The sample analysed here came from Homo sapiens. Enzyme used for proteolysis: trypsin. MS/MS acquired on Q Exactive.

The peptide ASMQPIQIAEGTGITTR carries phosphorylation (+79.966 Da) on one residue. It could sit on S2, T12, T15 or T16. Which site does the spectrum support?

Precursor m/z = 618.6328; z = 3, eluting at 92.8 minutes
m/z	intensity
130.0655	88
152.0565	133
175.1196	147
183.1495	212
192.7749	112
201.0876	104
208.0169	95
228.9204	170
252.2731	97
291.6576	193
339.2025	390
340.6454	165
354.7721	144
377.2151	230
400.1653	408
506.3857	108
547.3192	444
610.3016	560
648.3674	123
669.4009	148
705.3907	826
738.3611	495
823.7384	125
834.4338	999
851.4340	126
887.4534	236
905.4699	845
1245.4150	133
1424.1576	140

The residue carrying it is S2: AS(+79.97)MQPIQIAEGTGITTR. Supporting ion data: y7+ at 705.3907, y8+ at 834.4338 and y9+ at 905.4699. Fit: S2, not T12. Supporting ion data: y7+ at 705.3907, y8+ at 834.4338 and y9+ at 905.4699. Fit: S2, not T15. Looking at y7+ at 705.3907, y8+ at 834.4338 and y9+ at 905.4699, the match is with S2, not with T16.

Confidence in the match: 99%
Peak labels: 175.1196 y1+, 201.0876 internal AE, 339.2025 internal QPI, 377.2151 y3+, 400.1653 b4-H3PO4+, 547.3192 y5+, 610.3016 b6-H3PO4+, 648.3674 y6+, 705.3907 y7+, 738.3611 b7-H3PO4+, 834.4338 y8+, 887.4534 y9-H2O+, 905.4699 y9+